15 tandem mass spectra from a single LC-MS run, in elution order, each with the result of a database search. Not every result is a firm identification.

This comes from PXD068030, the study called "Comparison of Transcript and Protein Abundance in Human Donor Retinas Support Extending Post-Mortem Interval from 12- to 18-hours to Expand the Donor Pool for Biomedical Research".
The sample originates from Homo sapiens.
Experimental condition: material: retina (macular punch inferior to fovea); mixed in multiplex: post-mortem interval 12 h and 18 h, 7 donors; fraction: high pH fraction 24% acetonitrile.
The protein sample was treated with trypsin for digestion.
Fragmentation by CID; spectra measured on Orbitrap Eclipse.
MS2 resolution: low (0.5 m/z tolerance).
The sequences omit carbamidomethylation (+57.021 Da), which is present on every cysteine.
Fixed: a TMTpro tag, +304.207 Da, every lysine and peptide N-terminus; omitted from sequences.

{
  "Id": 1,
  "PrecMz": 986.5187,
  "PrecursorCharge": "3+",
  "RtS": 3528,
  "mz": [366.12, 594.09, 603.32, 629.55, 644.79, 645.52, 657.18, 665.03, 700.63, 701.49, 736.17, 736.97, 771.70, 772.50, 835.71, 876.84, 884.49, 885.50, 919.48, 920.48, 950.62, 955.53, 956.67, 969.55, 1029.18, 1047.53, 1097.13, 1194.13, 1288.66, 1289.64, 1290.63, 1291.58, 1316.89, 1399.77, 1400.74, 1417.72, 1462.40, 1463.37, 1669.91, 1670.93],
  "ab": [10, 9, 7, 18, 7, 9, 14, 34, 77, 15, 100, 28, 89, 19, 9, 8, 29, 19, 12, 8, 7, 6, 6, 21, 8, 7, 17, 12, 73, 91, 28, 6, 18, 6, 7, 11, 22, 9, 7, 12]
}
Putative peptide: ASGPSGSAPAVAAAAAQPGSYPALSAQAAR - 60%
Neutral mass: 2956.534 Da
Marked peaks: 594.09 = b11 2+ | 603.32 = y6 | 629.55 = b12 2+ | 644.79 = y13 2+ | 665.03 = b13 2+ | 700.63 = b14 2+ | 736.17 = b15 2+ | 771.70 = b16 2+ | 835.71 = b17 2+ | 884.49 = y9 | 885.50 = y9 iso1 | 919.48 = b8 | 920.48 = b8 iso1 | 1047.53 = y10 | 1288.66 = y13 | 1399.77 = b14 | 1400.74 = b14 iso1 | 1669.91 = b17

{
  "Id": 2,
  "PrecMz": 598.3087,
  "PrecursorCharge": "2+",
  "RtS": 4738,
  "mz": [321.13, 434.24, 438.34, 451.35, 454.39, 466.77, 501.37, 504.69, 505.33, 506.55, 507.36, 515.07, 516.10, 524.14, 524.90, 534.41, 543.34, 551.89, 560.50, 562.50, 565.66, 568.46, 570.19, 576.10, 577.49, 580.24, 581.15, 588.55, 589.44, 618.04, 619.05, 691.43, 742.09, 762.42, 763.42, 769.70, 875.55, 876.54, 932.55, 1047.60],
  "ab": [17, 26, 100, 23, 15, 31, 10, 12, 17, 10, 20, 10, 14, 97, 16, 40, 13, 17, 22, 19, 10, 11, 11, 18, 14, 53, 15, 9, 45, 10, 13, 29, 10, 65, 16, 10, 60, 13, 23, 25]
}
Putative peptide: EWAALGNM - 99%
Chemical formula: C47[13C]7H83N11[15N]2O15S
Theoretical neutral mass: 1194.6028 Da
Error: +0.1 ppm
Source protein: Golgi resident protein GCP60 (ACBD3, Q9H3P7)
Residues: 145-152
Neutral mass: 1194.603 Da
Termini: one end was not made by the enzyme
Marked peaks: 321.13 = y3 | 434.24 = y4 or b1 | 505.33 = y5 | 589.44 = prec-H2O 2+ | 691.43 = b3 | 762.42 = y7 | 763.42 = y7 iso1 | 875.55 = b5 | 876.54 = b5 iso1 | 932.55 = b6

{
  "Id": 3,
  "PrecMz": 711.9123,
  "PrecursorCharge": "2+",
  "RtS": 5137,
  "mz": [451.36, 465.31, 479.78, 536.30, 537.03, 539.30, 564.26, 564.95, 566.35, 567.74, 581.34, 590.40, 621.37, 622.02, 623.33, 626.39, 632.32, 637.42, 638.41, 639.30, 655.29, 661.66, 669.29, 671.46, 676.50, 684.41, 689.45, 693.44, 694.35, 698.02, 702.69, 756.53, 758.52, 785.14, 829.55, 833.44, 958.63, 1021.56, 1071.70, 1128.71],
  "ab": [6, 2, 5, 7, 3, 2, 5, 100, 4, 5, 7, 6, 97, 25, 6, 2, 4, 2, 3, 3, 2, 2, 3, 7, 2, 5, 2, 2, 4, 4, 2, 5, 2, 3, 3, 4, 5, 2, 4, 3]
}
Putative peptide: TALPAAELGLY - 90%
Chemical formula: C60[13C]7H108N12[15N]2O19
Theoretical neutral mass: 1421.8091 Da
Error: +0.7 ppm
Source protein: Protein-cysteine N-palmitoyltransferase HHAT-like protein (HHATL, Q9HCP6)
Residues: 5-15
Neutral mass: 1421.810 Da
Termini: one end was not made by the enzyme
Marked peaks: 465.31 = y4 | 590.40 = b3 | 758.52 = b5 | 829.55 = b6 | 833.44 = y8 | 958.63 = b7 | 1071.70 = b8 | 1128.71 = b9

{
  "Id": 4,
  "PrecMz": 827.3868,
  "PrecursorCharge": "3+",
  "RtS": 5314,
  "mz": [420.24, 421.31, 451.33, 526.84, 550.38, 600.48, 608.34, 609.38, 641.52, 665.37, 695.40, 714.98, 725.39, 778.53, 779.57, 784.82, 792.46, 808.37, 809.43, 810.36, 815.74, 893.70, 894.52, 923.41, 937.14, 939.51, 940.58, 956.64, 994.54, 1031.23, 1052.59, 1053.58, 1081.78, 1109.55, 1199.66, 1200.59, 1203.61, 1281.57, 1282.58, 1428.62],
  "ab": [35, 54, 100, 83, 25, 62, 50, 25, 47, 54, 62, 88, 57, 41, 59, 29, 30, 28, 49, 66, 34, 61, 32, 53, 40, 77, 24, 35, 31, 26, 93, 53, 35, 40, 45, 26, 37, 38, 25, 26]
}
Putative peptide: TMGMVDIFN[Deamidated]GDADLSGMTGSR - 40%
Neutral mass: 2479.139 Da
Marked peaks: 420.24 = y4 | 608.34 = y6 | 609.38 = y6 iso1 | 641.52 = y13 2+ | 695.40 = y7 | 714.98 = y14 2+ | 725.39 = b4 | 779.57 = b12 2+ | 808.37 = y8 | 893.70 = b14 2+ | 923.41 = y9 | 937.14 = b15 2+ | 939.51 = b6 | 940.58 = b6 iso1 | 956.64 = b16-H2O 2+ | 994.54 = y10 | 1031.23 = b17 2+ | 1052.59 = b7 | 1053.58 = b7 iso1 | 1081.78 = b18 2+ | 1109.55 = y11 | 1199.66 = b8 | 1200.59 = b8 iso1 | 1281.57 = y13 | 1282.58 = y13 iso1 | 1428.62 = y14

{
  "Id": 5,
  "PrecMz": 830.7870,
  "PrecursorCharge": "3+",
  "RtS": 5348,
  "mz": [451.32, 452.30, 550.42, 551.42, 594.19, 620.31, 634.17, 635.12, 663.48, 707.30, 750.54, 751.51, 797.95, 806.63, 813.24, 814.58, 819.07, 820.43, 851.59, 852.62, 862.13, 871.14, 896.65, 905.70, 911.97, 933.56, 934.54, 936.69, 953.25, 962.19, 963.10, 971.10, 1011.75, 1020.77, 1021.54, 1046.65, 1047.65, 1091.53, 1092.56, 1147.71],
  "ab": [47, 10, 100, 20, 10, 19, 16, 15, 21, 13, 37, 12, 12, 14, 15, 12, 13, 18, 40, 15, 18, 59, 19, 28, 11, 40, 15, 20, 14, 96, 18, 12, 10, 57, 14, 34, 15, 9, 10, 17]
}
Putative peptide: EASDIILTDDN[Deamidated]FTSIVK - 90%
Chemical formula: C98[13C]14H182N20[15N]4O38
Theoretical neutral mass: 2489.3398 Da
Error: -0.3 ppm
Neutral mass: 2489.339 Da
Marked peaks: 451.32 = y1 | 452.30 = y1 iso1 | 550.42 = y2 | 551.42 = y2 iso1 | 663.48 = y3 | 707.30 = b4 | 750.54 = y4 | 751.51 = y4 iso1 | 820.43 = b5 | 851.59 = y5 | 852.62 = y5 iso1 | 862.13 = b13-H2O 2+ | 871.14 = b13 2+ | 933.56 = b6 | 934.54 = b6 iso1 | 962.19 = b15-H2O 2+ | 971.10 = b15 2+ | 1011.75 = b16-H2O 2+ | 1020.77 = b16 2+ | 1046.65 = b7 | 1047.65 = b7 iso1 | 1147.71 = b8

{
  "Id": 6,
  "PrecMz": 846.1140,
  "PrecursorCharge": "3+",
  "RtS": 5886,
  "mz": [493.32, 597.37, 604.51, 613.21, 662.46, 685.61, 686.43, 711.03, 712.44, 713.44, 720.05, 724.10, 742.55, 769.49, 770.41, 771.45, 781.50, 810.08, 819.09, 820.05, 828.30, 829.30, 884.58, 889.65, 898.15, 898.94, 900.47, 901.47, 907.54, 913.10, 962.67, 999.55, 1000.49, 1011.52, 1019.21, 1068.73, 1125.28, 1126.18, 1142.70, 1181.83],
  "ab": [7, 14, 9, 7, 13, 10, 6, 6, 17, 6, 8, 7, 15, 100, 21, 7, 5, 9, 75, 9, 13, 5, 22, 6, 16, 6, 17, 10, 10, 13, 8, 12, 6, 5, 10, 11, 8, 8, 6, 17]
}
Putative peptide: STPFGLDSDVDVVMGDPVLLR - 90%
Chemical formula: C106[13C]7H183N25[15N]2O36S
Theoretical neutral mass: 2535.3215 Da
Error: -0.5 ppm
Source protein: Calmodulin-regulated spectrin-associated protein 3 (CAMSAP3, Q9P1Y5)
Residues: 408-428
Neutral mass: 2535.320 Da
Termini: one end was not made by the enzyme
Marked peaks: 493.32 = b2 | 597.37 = y5 | 662.46 = b10 2+ | 711.03 = b11-H2O 2+ | 712.44 = y6 | 713.44 = y6 iso1 | 720.05 = b11 2+ | 769.49 = y7 | 770.41 = y7 iso1 | 810.08 = b13-H2O 2+ | 819.09 = b13 2+ | 884.58 = b14 2+ | 900.47 = y8 | 901.47 = y8 iso1 | 907.54 = b6 | 913.10 = b15 2+ | 999.55 = y9 | 1000.49 = y9 iso1 | 1019.21 = b17 2+ | 1068.73 = b18 2+ | 1125.28 = b19 2+ | 1181.83 = b20 2+

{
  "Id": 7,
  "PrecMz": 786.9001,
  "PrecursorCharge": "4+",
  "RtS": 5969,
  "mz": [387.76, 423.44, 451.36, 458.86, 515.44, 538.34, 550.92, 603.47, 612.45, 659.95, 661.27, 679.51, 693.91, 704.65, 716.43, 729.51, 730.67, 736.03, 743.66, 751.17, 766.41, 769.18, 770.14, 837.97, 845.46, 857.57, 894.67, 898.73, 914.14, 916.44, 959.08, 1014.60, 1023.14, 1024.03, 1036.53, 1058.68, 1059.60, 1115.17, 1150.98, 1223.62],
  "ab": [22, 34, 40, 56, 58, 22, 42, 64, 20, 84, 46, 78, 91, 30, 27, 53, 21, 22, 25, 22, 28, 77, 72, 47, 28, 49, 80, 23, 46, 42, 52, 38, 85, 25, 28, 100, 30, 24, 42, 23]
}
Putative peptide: VEQIAAIAQELNELDYHDAVN[Deamidated]VNDR - 45%; VEQIAAIAQELNELDYHDAVNVN[Deamidated]DR - 30%
Positional isomers that this scan does not fully resolve.
Neutral mass: 3143.571 Da
Marked peaks for the first candidate: 387.76 = b4 2+ | 659.95 = y11 2+ | 661.27 = b3 | 716.43 = y12 2+ | 736.03 = b11 2+ | 743.66 = y19 3+ | 837.97 = y14 2+ | 845.46 = b5 | 857.57 = b13 2+ | 894.67 = y15 2+ | 914.14 = b14 2+ | 916.44 = b6 | 959.08 = y16 2+ | 1023.14 = y17 2+ | 1058.68 = y18 2+ | 1115.17 = y19 2+ | 1150.98 = y20 2+

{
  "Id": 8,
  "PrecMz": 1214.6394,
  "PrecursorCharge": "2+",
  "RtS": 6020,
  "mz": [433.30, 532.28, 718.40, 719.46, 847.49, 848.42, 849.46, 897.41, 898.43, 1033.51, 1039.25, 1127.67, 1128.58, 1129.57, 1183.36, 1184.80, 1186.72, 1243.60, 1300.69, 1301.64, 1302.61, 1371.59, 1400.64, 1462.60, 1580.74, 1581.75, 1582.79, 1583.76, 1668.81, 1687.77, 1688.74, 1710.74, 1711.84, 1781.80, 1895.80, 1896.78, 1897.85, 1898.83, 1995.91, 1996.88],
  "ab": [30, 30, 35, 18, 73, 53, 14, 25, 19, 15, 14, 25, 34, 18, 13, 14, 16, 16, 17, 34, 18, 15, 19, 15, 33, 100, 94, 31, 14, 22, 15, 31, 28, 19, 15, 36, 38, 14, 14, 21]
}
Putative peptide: QVWEPLQDTEHLIMDLR selected as M+1 - 45%; QVWEPLQ[Deamidated]DTEHLIMDLR - 45%
The 1 Da shift has two readings: isotope or deamidation.
Source protein: Retinol-binding protein 3 (RBP3, P10745)
Residues: 463-479
Neutral mass: 2427.264 Da (M+1 peak)
Marked peaks for the first candidate: 433.30 = b1 | 532.28 = b2 | 718.40 = b3 | 719.46 = b3 iso1 | 847.49 = b4 | 897.41 = y7 | 1127.67 = y9 | 1300.69 = b8 | 1580.74 = y13 | 1895.80 = y15

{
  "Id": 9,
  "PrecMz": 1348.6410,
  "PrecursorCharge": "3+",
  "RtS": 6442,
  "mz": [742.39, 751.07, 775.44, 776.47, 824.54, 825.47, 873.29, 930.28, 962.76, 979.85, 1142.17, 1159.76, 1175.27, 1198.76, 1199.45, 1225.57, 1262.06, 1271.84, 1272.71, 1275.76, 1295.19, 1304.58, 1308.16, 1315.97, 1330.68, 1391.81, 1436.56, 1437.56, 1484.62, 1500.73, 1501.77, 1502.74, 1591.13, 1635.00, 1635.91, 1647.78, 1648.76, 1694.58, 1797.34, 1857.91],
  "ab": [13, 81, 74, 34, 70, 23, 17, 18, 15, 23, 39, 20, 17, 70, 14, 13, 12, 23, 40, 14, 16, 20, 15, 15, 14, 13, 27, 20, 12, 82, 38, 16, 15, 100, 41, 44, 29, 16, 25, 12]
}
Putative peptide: VQTDDGSDAGWEEYFDYIFPEDAAN[Deamidated]QPNLK - 40%; VQTDDGSDAGWEEYFDYIFPEDAANQPNLK selected as M+1 - 30%; VQTDDGSDAGWEEYFDYIFPEDAANQ[Deamidated]PNLK - 10%; VQ[Deamidated]TDDGSDAGWEEYFDYIFPEDAANQPNLK - 5%
The 1 Da shift has two readings: isotope or deamidation.
Source protein: Crooked neck-like protein 1 (CRNKL1, Q9BZJ0)
Residues: 788-817
Neutral mass: 4042.901 Da
Marked peaks for the first candidate: 775.44 = y4 | 776.47 = y4 iso1 | 1142.17 = b17 2+ | 1198.76 = b18 2+ | 1271.84 = b19 2+ | 1275.76 = y9 | 1304.58 = y19 2+ | 1436.56 = b11 | 1437.56 = b11 iso1 | 1484.62 = y11-NH3 | 1591.13 = y25 2+ | 1635.00 = b26 2+ | 1694.58 = b13 | 1797.34 = b29 2+ | 1857.91 = b14

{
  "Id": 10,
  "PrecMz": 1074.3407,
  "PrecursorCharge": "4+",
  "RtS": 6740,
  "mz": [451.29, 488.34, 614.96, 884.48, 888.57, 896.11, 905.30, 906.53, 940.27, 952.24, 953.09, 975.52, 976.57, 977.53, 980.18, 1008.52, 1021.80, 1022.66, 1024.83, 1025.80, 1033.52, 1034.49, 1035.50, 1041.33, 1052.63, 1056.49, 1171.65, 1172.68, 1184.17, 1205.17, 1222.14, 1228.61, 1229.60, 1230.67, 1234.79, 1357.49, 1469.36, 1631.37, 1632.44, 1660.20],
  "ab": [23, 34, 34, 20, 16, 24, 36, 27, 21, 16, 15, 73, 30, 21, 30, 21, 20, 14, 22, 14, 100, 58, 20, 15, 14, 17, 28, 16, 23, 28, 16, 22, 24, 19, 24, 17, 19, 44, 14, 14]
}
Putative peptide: ATDLSIQPPSADLEVQAVQVDVELLEGPVPEGAGLK selected as M+1 - 60%
Neutral mass: 4293.334 Da (M+1 peak)
Marked peaks: 451.29 = y1 | 488.34 = y7 2+ | 614.96 = y10 2+ | 905.30 = b6 | 975.52 = y7 | 976.57 = y7 iso1 | 1033.52 = b7 | 1034.49 = b7 iso1 | 1056.49 = y8-H2O | 1171.65 = y9 | 1172.68 = y9 iso1 | 1184.17 = b20 2+ | 1228.61 = y10 | 1631.37 = y29 2+ | 1660.20 = b29 2+

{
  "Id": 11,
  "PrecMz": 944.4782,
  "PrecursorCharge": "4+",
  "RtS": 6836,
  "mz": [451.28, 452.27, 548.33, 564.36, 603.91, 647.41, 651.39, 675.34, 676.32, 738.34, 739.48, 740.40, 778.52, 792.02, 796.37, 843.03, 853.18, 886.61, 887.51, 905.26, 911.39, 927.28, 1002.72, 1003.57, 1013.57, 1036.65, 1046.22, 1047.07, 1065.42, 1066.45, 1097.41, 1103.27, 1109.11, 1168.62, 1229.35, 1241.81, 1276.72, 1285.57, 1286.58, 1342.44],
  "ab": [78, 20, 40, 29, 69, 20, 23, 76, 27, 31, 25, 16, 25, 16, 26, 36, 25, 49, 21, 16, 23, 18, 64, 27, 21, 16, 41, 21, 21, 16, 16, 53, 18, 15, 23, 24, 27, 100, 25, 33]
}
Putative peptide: EQLPPMSEDFLLDALSEDFSGPQN[Deamidated]ASSLK - 70%; EQLPPMSEDFLLDALSEDFSGPQ[Deamidated]NASSLK - 15%
Positional isomers that this scan does not fully resolve.
Source protein: Calpastatin (CAST, P20810)
Residues: 501-529
Neutral mass: 3773.884 Da
Marked peaks for the first candidate: 451.28 = y1 | 452.27 = y1 iso1 | 564.36 = y2 | 603.91 = y9 2+ | 647.41 = a3 or y10 2+ | 651.39 = y3 | 675.34 = b3 | 676.32 = b3 iso1 | 738.34 = y4 | 778.52 = y12 2+ | 796.37 = b11 2+ | 843.03 = y13 2+ | 886.61 = y14 2+ | 1002.72 = b15 2+ | 1046.22 = b16 2+ | 1241.81 = b19 2+ | 1285.57 = b20 2+

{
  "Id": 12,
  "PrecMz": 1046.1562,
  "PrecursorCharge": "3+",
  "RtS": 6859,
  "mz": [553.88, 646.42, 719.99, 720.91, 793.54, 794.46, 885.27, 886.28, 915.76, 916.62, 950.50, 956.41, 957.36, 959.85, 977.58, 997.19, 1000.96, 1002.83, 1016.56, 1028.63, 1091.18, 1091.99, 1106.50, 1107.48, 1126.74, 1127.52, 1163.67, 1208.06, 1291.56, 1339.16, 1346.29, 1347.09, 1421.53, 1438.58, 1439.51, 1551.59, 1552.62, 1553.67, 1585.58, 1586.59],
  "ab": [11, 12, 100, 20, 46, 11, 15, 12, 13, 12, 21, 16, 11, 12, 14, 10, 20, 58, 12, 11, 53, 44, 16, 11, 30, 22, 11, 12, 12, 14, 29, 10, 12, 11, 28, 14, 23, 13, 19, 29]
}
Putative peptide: LSGGDDDAAGQFFPEAAQVAYQM[Oxidation]WEL - 85%
Chemical formula: C134[13C]7H203N31[15N]2O46S
Theoretical neutral mass: 3135.4456 Da
Error: +0.4 ppm
Source protein: Annexin A6 (ANXA6, P08133)
Residues: 320-345
Neutral mass: 3135.447 Da
Termini: one end was not made by the enzyme
Marked peaks: 553.88 = b9 2+ | 646.42 = b11 2+ | 719.99 = b12 2+ | 793.54 = b13 2+ | 885.27 = y6 | 956.41 = y7 | 957.36 = y7 iso1 | 977.58 = b17 2+ | 1091.18 = b19 2+ | 1106.50 = b9 | 1107.48 = b9 iso1 | 1126.74 = b20 2+ | 1208.06 = b21 2+ | 1291.56 = b11 | 1421.53 = b12-NH3 | 1438.58 = b12 or b24 2+ | 1551.59 = y13 | 1585.58 = b13

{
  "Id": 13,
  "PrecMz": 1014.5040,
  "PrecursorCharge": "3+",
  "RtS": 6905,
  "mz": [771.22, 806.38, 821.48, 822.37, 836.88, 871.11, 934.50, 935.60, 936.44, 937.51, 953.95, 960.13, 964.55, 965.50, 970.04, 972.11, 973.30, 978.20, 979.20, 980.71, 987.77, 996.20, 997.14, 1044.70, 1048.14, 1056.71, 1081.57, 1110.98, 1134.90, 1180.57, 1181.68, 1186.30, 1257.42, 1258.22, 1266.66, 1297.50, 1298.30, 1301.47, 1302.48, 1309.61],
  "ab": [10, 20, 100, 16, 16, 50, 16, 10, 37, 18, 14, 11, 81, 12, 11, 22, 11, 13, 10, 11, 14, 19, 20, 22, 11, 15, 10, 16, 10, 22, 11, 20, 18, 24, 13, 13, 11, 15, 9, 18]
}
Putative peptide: SSLTIQFVEGQFVDSYDPTIENTF - 90%
Chemical formula: C132[13C]7H206N28[15N]2O46
Theoretical neutral mass: 3040.4878 Da
Error: +0.8 ppm
Source protein: GTP-binding protein Rheb (RHEB, Q15382)
Residues: 20-43
Neutral mass: 3040.490 Da
Termini: one end was not made by the enzyme
Marked peaks: 806.38 = b5 | 821.48 = b12 2+ | 871.11 = b13 2+ | 934.50 = b6 | 935.60 = b6 iso1 | 936.44 = y8 | 937.51 = y8 iso1 | 972.11 = b15 2+ | 1081.57 = b7 | 1110.98 = b17 2+ | 1180.57 = b8 | 1181.68 = b8 iso1 | 1186.30 = y10 | 1266.66 = b20 2+ | 1301.47 = y11 | 1302.48 = y11 iso1 | 1309.61 = b9

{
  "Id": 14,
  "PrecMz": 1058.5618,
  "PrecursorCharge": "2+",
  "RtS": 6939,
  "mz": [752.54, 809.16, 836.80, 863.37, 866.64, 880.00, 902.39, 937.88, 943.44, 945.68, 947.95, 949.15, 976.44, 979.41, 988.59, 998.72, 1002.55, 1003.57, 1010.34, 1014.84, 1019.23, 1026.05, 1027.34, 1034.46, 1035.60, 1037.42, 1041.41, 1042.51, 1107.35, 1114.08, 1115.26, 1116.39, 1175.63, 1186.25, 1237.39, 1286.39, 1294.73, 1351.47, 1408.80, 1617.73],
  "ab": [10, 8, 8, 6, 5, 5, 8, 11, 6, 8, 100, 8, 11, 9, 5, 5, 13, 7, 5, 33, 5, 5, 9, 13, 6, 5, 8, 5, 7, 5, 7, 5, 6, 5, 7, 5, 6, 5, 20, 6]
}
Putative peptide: TIDIGVVTAEEALNYGF - 60%
Neutral mass: 2115.109 Da
Marked peaks: 1002.55 = b7 | 1003.57 = b7 iso1 | 1294.73 = y12-H2O

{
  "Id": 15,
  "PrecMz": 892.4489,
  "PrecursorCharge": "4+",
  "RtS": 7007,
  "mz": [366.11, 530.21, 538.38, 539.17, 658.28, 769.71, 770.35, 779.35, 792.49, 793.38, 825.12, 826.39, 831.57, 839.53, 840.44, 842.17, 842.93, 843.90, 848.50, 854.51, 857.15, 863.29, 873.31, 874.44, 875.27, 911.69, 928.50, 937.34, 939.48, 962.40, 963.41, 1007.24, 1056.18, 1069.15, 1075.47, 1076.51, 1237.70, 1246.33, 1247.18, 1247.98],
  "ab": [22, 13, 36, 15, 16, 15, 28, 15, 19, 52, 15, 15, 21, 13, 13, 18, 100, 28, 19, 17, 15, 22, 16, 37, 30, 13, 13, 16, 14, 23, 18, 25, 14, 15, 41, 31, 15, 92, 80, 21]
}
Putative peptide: EWLDNIPEEPILMTYELADETTGAAGGGLR selected as M+1 - 60%
Neutral mass: 3565.766 Da (M+1 peak)
Marked peaks: 530.21 = y6 | 538.38 = b6 2+ | 658.28 = y8 | 848.50 = b4 | 962.40 = b5 | 1075.47 = b6 | 1076.51 = b6 iso1 | 1246.33 = y24 2+